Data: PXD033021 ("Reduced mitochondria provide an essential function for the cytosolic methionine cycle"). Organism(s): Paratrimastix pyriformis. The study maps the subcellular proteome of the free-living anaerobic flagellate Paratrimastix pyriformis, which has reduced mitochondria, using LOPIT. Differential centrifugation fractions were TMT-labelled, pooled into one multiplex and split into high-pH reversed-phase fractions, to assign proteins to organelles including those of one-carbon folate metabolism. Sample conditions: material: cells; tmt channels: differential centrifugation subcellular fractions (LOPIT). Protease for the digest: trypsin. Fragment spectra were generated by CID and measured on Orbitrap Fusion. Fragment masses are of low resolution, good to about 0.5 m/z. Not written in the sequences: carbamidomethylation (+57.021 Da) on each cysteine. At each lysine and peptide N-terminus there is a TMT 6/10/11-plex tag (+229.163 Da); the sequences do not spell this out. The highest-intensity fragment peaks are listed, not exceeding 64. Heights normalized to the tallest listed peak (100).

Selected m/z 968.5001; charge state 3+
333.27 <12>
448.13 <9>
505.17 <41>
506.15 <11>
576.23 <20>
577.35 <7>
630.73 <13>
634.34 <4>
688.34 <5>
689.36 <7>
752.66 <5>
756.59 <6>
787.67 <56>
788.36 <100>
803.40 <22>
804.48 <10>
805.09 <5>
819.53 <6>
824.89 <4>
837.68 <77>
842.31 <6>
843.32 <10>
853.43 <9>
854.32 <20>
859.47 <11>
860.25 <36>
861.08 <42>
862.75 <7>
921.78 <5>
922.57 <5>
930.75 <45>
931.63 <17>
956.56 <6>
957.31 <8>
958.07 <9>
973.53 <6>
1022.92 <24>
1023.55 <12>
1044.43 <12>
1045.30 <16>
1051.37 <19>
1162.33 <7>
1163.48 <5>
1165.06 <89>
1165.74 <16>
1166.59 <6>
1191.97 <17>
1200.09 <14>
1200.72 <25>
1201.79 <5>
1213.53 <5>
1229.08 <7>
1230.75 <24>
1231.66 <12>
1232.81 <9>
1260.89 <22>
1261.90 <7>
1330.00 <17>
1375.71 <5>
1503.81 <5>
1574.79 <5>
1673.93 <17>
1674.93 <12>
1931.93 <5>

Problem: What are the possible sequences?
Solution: FLGSANNDLVDQAVWAIGNIAGDSAR [99%]

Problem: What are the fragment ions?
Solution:
mz,ion
333.27,y3
448.13,y4
505.17,y5
576.23,y6
689.36,y7
803.40,y8
860.25,y9
973.53,y10
1044.43,y11
1230.75,y12
634.34,b4
819.53,b6
1260.89,b10
1375.71,b11
1503.81,b12
752.66,b12++
1574.79,b13
788.36,b13++
1673.93,b14
837.68,b14++
930.75,b15++
1022.92,b17++
1051.37,b18++
1165.06,b20++
1200.09,b21++
1330.00,b24++
842.31,y9-H2O
843.32,y9-NH3
956.56,y10-NH3
1213.53,y12-NH3
921.78,b15-H2O++
957.31,b16-H2O++
506.15,y5 isotope
577.35,y6 isotope
804.48,y8 isotope
1231.66,y12 isotope
1261.90,b10 isotope
1674.93,b14 isotope